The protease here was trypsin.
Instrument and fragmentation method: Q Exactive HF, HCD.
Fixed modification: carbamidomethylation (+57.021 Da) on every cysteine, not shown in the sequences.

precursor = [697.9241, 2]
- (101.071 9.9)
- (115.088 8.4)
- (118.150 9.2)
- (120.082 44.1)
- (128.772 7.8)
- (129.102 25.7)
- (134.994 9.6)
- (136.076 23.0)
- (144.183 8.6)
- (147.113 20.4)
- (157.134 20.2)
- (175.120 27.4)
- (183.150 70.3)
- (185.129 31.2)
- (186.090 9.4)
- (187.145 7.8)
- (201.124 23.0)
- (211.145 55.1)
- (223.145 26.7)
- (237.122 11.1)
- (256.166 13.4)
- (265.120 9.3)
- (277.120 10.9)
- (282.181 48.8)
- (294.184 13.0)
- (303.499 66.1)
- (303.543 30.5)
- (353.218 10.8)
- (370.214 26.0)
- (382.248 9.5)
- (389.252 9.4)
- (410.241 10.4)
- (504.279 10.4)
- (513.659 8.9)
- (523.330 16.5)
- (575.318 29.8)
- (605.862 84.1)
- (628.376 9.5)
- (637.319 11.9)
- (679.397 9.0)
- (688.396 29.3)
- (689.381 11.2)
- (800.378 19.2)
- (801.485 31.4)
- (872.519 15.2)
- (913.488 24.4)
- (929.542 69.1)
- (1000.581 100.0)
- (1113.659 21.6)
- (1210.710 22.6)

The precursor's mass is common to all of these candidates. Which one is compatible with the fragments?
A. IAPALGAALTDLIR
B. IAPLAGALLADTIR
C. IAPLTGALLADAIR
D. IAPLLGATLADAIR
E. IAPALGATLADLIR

B, which is IAPLAGALLADTIR.

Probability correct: 99%
Fragment matches: 157.134 a2+; 175.120 y1+; 183.150 int(PL-CO); 185.129 b2+; 211.145 int(PL); 282.181 b3+; 353.218 int(APLA); 389.252 y3+; 410.241 int(PLAGA); 504.279 y4+; 523.330 b6+; 575.318 y5+; 605.862 y12++; 688.396 y6+; 801.485 y7+; 872.519 y8+; 929.542 y9+; 1000.581 y10+; 1113.659 y11+; 1210.710 y12+